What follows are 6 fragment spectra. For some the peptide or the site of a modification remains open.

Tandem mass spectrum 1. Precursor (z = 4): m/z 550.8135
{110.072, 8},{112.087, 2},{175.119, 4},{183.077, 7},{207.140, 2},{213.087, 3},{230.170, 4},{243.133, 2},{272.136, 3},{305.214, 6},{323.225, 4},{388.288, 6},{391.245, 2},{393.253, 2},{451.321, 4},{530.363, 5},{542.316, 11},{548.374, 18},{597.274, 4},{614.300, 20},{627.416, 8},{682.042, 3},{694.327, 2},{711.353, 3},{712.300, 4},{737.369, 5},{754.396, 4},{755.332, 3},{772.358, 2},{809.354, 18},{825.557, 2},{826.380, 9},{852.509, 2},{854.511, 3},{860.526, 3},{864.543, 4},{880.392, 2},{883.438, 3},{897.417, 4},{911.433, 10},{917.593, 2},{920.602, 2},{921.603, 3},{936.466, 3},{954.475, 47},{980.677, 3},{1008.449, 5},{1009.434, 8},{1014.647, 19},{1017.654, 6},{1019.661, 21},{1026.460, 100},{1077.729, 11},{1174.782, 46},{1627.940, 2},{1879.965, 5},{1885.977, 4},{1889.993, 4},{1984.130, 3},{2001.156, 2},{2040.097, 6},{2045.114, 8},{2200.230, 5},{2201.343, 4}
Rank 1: (ac)-SAPDEGRRDPPK(tmtpro)PK(tmtpro)
How sure: near certain, 99%
Alternatives: none close
Share of listed intensity explained: 48%; Protein: Perilipin-4 (PLIN4, Q96Q06); Protein positions: 2-15; Residues whose order the peaks leave open: S1-R7
Fragment matches:
{110.072, 8} none,{112.087, 2} immonium R-NH3,{175.119, 4} none,{183.077, 7} b2-H2O+,{207.140, 2} none,{213.087, 3} int PD,{230.170, 4} none,{243.133, 2} none,{272.136, 3} int RD,{305.214, 6} cleaved tag,{323.225, 4} none,{388.288, 6} none,{391.245, 2} none,{393.253, 2} none,{451.321, 4} y1+,{530.363, 5} y2-H2O+,{542.316, 11} none,{548.374, 18} y2+,{597.274, 4} none,{614.300, 20} none,{627.416, 8} int PPK(tmtpro),{682.042, 3} none,{694.327, 2} none,{711.353, 3} int PDEGRR,{712.300, 4} none,{737.369, 5} none,{754.396, 4} none,{755.332, 3} b7+,{772.358, 2} none,{809.354, 18} none,{825.557, 2} none,{826.380, 9} none,{852.509, 2} none,{854.511, 3} none,{860.526, 3} none,{864.543, 4} none,{880.392, 2} none,{883.438, 3} a8+,{897.417, 4} none,{911.433, 10} b8+,{917.593, 2} none,{920.602, 2} none,{921.603, 3} none,{936.466, 3} none,{954.475, 47} none,{980.677, 3} y3+,{1008.449, 5} b9-H2O+,{1009.434, 8} b9-NH3+,{1014.647, 19} none,{1017.654, 6} none,{1019.661, 21} none,{1026.460, 100} b9+,{1077.729, 11} y4+,{1174.782, 46} y5+,{1627.940, 2} none,{1879.965, 5} none,{1885.977, 4} none,{1889.993, 4} none,{1984.130, 3} none,{2001.156, 2} none,{2040.097, 6} none,{2045.114, 8} none,{2200.230, 5} precursor+,{2201.343, 4} none

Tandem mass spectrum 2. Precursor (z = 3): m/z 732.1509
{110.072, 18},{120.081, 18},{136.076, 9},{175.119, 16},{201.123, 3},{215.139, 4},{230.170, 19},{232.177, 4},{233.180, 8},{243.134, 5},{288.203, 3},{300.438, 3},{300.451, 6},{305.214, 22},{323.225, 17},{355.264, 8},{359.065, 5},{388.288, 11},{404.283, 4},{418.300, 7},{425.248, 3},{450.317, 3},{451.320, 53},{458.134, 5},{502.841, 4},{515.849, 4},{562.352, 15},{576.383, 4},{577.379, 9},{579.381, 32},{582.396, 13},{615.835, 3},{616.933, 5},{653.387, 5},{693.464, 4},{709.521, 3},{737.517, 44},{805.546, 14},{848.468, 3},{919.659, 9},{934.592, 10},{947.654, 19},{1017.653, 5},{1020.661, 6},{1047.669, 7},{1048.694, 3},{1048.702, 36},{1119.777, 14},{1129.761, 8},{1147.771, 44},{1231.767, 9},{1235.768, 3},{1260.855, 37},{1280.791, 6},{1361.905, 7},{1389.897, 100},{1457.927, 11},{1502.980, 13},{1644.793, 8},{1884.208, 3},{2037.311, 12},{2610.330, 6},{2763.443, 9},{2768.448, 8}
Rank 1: (tmtpro)-K(tmtpro)PITVLEILQK(tmtpro)
How sure: near certain, 99%
Alternatives: none close
Share of listed intensity explained: 64%; Protein: Reversion-inducing cysteine-rich protein with Kazal motifs (RECK, O95980); Protein positions: 851-861; Residues whose order the peaks leave open: P2-I3
Fragment matches:
{110.072, 18} none,{120.081, 18} none,{136.076, 9} none,{175.119, 16} none,{201.123, 3} int TV,{215.139, 4} int IT,{230.170, 19} none,{232.177, 4} none,{233.180, 8} none,{243.134, 5} int LE,{288.203, 3} none,{300.438, 3} none,{300.451, 6} none,{305.214, 22} cleaved tag,{323.225, 17} none,{355.264, 8} none,{359.065, 5} none,{388.288, 11} none,{404.283, 4} none,{418.300, 7} none,{425.248, 3} none,{450.317, 3} none,{451.320, 53} y1+,{458.134, 5} none,{502.841, 4} none,{515.849, 4} b4-H2O++,{562.352, 15} y2-NH3+,{576.383, 4} none,{577.379, 9} none,{579.381, 32} y2+,{582.396, 13} none,{615.835, 3} none,{616.933, 5} none,{653.387, 5} int PITVLE,{693.464, 4} none,{709.521, 3} a1+,{737.517, 44} b1+,{805.546, 14} y4+,{848.468, 3} none,{919.659, 9} a3+,{934.592, 10} y5+,{947.654, 19} b3+,{1017.653, 5} none,{1020.661, 6} none,{1047.669, 7} y6+,{1048.694, 3} none,{1048.702, 36} b4+,{1119.777, 14} a5+,{1129.761, 8} b5-H2O+,{1147.771, 44} b5+,{1231.767, 9} none,{1235.768, 3} none,{1260.855, 37} b6+,{1280.791, 6} none,{1361.905, 7} a7+,{1389.897, 100} b7+,{1457.927, 11} y10+,{1502.980, 13} b8+,{1644.793, 8} none,{1884.208, 3} none,{2037.311, 12} none,{2610.330, 6} none,{2763.443, 9} none,{2768.448, 8} none

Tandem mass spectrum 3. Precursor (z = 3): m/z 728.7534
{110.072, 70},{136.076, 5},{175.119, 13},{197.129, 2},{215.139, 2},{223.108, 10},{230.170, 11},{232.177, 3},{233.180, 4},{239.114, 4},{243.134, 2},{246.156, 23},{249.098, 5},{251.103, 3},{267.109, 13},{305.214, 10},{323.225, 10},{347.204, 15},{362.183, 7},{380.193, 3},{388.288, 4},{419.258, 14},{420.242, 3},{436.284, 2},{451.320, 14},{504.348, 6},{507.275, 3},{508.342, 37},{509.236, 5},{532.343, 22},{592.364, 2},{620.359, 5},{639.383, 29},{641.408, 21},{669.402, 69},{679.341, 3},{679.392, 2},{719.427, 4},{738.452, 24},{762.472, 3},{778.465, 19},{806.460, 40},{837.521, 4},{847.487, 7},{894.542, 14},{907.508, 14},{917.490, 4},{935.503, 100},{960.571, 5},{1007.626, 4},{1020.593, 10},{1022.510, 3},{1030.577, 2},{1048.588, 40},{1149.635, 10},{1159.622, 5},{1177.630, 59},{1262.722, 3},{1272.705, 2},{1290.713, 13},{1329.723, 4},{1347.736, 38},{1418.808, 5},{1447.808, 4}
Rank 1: (tmtpro)-NLHHELELGVVMGK(tmtpro)
How sure: near certain, 99%
Alternatives: none close
Share of listed intensity explained: 83%; Protein: Oxaloacetate tautomerase FAHD1, mitochondrial (FAHD1, Q6P587); Protein positions: 64-77; Residues whose order the peaks leave open: none
Fragment matches:
{110.072, 70} immonium H,{136.076, 5} none,{175.119, 13} none,{197.129, 2} none,{215.139, 2} int EL-CO,{223.108, 10} none,{230.170, 11} none,{232.177, 3} none,{233.180, 4} none,{239.114, 4} int HE-CO,{243.134, 2} int EL,{246.156, 23} none,{249.098, 5} int HE-H2O,{251.103, 3} none,{267.109, 13} int HE,{305.214, 10} cleaved tag,{323.225, 10} none,{347.204, 15} none,{362.183, 7} int HEL-H2O,{380.193, 3} int HEL,{388.288, 4} none,{419.258, 14} b1+,{420.242, 3} none,{436.284, 2} none,{451.320, 14} y1+,{504.348, 6} a2+,{507.275, 3} none,{508.342, 37} y2+,{509.236, 5} int HELE,{532.343, 22} b2+,{592.364, 2} none,{620.359, 5} none,{639.383, 29} y3+,{641.408, 21} a3+,{669.402, 69} b3+,{679.341, 3} none,{679.392, 2} none,{719.427, 4} none,{738.452, 24} y4+,{762.472, 3} none,{778.465, 19} a4+,{806.460, 40} b4+,{837.521, 4} y5+,{847.487, 7} none,{894.542, 14} y6+,{907.508, 14} a5+,{917.490, 4} b5-H2O+,{935.503, 100} b5+,{960.571, 5} none,{1007.626, 4} y7+,{1020.593, 10} a6+,{1022.510, 3} none,{1030.577, 2} b6-H2O+,{1048.588, 40} b6+,{1149.635, 10} a7+,{1159.622, 5} b7-H2O+,{1177.630, 59} b7+,{1262.722, 3} a8+,{1272.705, 2} b8-H2O+,{1290.713, 13} b8+,{1329.723, 4} b9-H2O+,{1347.736, 38} b9+,{1418.808, 5} none,{1447.808, 4} none

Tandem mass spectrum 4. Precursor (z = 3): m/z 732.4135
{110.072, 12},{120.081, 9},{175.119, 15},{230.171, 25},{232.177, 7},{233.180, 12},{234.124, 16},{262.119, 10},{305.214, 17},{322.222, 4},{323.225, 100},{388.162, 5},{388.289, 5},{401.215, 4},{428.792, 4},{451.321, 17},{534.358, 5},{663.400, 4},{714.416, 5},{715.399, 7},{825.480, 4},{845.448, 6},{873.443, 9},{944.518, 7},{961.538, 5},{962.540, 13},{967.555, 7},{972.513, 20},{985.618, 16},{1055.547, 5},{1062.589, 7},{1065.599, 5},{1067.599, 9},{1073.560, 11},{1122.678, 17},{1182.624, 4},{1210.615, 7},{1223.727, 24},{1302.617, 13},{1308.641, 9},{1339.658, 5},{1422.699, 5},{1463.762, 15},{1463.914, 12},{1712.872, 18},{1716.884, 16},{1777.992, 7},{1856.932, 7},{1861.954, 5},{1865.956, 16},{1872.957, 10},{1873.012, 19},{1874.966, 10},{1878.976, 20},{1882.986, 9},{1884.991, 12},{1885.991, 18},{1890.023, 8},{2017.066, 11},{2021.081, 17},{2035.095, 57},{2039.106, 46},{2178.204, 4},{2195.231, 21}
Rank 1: (tmtpro)-QAGHFVEGSK(tmtpro)AGRSR
How sure: very likely, 90%
Alternatives: none close
Share of listed intensity explained: 18%; Protein: Myeloma-overexpressed gene protein (MYEOV, Q96EZ4); Protein positions: 63-77; Residues whose order the peaks leave open: Q1-F5, G8-K10, A11-G12
Fragment matches:
{110.072, 12} immonium H,{120.081, 9} immonium F,{175.119, 15} y1+,{230.171, 25} none,{232.177, 7} none,{233.180, 12} none,{234.124, 16} none,{262.119, 10} none,{305.214, 17} cleaved tag,{322.222, 4} none,{323.225, 100} none,{388.162, 5} none,{388.289, 5} none,{401.215, 4} none,{428.792, 4} none,{451.321, 17} none,{534.358, 5} none,{663.400, 4} none,{714.416, 5} none,{715.399, 7} none,{825.480, 4} b10++,{845.448, 6} b5+,{873.443, 9} none,{944.518, 7} b6+,{961.538, 5} none,{962.540, 13} none,{967.555, 7} b13++,{972.513, 20} none,{985.618, 16} none,{1055.547, 5} b7-H2O+,{1062.589, 7} none,{1065.599, 5} none,{1067.599, 9} none,{1073.560, 11} b7+,{1122.678, 17} y8+,{1182.624, 4} none,{1210.615, 7} none,{1223.727, 24} none,{1302.617, 13} none,{1308.641, 9} none,{1339.658, 5} none,{1422.699, 5} none,{1463.762, 15} none,{1463.914, 12} none,{1712.872, 18} none,{1716.884, 16} none,{1777.992, 7} b12+,{1856.932, 7} none,{1861.954, 5} none,{1865.956, 16} none,{1872.957, 10} none,{1873.012, 19} none,{1874.966, 10} none,{1878.976, 20} none,{1882.986, 9} none,{1884.991, 12} none,{1885.991, 18} none,{1890.023, 8} none,{2017.066, 11} none,{2021.081, 17} b14+,{2035.095, 57} none,{2039.106, 46} none,{2178.204, 4} none,{2195.231, 21} precursor+

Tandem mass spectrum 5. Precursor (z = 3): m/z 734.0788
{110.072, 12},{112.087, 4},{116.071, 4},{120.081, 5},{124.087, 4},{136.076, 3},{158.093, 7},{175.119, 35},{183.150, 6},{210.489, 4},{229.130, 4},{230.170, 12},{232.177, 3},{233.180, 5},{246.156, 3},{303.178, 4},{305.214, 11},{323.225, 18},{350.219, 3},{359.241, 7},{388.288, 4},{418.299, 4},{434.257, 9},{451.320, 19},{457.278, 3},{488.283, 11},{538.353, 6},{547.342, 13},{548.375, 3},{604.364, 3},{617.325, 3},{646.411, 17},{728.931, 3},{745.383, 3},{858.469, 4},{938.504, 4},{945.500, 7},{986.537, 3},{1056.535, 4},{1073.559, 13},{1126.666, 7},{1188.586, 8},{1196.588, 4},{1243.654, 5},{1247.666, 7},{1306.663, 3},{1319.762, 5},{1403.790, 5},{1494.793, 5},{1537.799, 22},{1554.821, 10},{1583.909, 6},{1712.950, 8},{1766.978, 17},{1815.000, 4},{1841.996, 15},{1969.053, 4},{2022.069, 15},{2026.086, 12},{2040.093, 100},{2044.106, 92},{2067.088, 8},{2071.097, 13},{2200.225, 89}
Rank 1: no reliable match

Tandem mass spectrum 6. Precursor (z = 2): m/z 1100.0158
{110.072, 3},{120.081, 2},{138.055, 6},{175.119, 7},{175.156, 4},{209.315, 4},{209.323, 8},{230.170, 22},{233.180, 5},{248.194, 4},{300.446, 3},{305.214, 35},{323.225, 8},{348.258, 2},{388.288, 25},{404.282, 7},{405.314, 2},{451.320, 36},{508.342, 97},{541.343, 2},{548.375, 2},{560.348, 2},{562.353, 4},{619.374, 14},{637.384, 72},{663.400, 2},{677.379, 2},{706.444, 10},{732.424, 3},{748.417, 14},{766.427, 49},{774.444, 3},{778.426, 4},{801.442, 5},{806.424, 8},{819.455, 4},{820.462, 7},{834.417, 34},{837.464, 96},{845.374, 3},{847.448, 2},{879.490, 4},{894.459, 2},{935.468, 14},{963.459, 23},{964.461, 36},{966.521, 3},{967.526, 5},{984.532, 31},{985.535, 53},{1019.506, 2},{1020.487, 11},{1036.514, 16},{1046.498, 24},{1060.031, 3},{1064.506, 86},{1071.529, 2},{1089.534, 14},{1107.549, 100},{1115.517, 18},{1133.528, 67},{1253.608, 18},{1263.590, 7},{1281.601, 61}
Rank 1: unidentified

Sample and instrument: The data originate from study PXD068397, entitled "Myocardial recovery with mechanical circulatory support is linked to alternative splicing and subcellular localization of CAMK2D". The biological material was derived from Homo sapiens. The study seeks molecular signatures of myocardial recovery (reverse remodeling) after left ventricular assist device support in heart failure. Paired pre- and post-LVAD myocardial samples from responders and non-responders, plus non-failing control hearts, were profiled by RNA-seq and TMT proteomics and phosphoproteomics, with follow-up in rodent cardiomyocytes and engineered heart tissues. The digest was prepared with trypsin. Mass spectrometer used: Q Exactive HF-X. Processing: isotope clusters collapsed and converted to charge 1; other peaks left as measured.